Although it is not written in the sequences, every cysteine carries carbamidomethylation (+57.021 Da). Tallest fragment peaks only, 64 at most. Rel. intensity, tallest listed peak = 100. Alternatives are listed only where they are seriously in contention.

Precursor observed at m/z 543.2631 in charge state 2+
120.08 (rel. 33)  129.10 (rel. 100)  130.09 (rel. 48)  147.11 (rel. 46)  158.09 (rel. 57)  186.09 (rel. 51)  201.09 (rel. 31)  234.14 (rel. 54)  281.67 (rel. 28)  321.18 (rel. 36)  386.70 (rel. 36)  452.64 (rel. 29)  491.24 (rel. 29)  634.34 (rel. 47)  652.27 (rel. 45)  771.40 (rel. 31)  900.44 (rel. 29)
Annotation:
y(1)-H2O	129.10
y(1)-NH3	130.09
y(1)	147.11
a(2)	158.09
b(2)	186.09
int AE	201.09
y(2)	234.14
y(3)	321.18
y(6)	634.34
b(6)	652.27
y(7)	771.40
y(8)	900.44
Shortlist: {"NAEHEAISSK": "very high, 99%"}
Modified residues: none | Formula: C44H72N14O18 | Precursor mass error: -3.0 ppm | Intensity explained: 79% | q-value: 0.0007 | Measured neutral mass: 1084.512 Da | Peptide ends: one end was not made by the enzyme

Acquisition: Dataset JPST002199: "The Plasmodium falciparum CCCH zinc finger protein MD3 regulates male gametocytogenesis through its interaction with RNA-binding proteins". BioID proximity labelling in gametocytes, streptavidin enrichment of biotinylated proteins, then LC-MS/MS proteomics. Recorded for this sample: organism: Plasmodium falciparum. Digest: trypsin. Fragmentation method: HCD.